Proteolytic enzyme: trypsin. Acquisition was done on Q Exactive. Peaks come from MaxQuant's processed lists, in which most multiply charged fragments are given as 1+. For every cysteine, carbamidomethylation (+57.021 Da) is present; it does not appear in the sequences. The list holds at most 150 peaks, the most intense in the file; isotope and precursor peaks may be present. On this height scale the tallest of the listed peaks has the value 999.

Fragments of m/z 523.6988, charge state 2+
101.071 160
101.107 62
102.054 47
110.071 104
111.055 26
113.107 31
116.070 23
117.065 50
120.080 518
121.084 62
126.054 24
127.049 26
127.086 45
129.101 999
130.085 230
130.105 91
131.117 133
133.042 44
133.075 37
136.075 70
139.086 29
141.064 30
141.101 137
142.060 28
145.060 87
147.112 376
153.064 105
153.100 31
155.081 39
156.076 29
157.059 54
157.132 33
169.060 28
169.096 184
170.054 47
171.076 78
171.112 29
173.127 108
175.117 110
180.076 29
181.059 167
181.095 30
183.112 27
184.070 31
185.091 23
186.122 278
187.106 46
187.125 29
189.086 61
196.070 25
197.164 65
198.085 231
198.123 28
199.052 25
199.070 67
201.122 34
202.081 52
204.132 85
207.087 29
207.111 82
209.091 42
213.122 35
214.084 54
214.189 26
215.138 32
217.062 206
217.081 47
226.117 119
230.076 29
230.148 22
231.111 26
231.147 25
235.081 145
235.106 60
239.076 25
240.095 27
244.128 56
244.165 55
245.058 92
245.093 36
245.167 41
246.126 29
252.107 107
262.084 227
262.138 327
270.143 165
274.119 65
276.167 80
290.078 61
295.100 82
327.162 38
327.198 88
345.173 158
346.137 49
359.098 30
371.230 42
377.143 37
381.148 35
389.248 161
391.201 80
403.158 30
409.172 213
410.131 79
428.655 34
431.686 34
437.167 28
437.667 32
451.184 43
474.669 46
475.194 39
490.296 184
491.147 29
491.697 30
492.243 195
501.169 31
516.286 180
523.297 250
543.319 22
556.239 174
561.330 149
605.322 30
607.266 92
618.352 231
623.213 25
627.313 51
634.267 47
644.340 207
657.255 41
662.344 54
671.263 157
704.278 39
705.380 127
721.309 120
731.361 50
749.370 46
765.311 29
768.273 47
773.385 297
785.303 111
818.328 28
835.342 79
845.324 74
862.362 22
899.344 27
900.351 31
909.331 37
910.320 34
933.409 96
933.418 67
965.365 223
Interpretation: M[Oxidation]NNDFM[Oxidation]DK [0.99]
Formula: C41H63N11O17S2
Calculated monoisotopic mass: 1045.3845 Da
Explained intensity: 36%
Bonds covered: 7 of 7
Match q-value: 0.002
Neutral mass: 1045.383 Da
Fragment matches: immonium K = 101.107, immonium F = 120.080, immonium F isotope = 121.084, y1-H2O+ = 129.101, y1-NH3+ = 130.085, y1-H2O+ isotope = 130.105, y1+ = 147.112, b2-CH4SO+ = 198.085, y2-H2O+ = 244.128, b2-NH3+ = 245.058, b2+ = 262.084, y2+ = 262.138, y3-CH4SO+ = 345.173, b3-NH3+ = 359.098, internal-NDF = 377.143, y3+ = 409.172, b4+ = 491.147, parent-CH4SO++ = 491.697, y4-CH4SO+ = 492.243, y4+ = 556.239, y5-CH4SO+ = 607.266, y5+ = 671.263, y6-CH4SO+ = 721.309, y6-NH3+ = 768.273, y6+ = 785.303, y7+ = 899.344, y7+ isotope = 900.351